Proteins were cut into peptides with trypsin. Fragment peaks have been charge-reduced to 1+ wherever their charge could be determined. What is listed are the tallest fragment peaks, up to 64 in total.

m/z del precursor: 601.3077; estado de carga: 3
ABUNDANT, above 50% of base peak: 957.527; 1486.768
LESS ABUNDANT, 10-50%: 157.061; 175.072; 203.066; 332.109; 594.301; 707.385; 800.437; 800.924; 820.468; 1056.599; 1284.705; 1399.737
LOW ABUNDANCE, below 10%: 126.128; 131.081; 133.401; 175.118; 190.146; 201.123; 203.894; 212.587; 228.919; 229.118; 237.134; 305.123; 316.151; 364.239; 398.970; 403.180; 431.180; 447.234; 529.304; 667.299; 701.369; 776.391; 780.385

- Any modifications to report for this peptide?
  No reportable modification.

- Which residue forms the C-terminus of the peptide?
  The residue is arginine (R).

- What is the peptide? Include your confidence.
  {"SDLSDEVVHLLFSANR": 0.99}

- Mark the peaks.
  - a2, 175.072
- y1, 175.118
- internal LS, 201.123
- b2, 203.066
- internal DL, 229.118
- internal VH, 237.134
- b3, 316.151
- internal SDE, 332.109
- b4, 403.180
- internal DLSD, 431.180
- y4, 447.234
- y5, 594.301
- y6, 707.385
- y14++, 800.437
- y7, 820.468
- y8, 957.527
- y9, 1056.599
- y11, 1284.705
- y12, 1399.737
- y13, 1486.768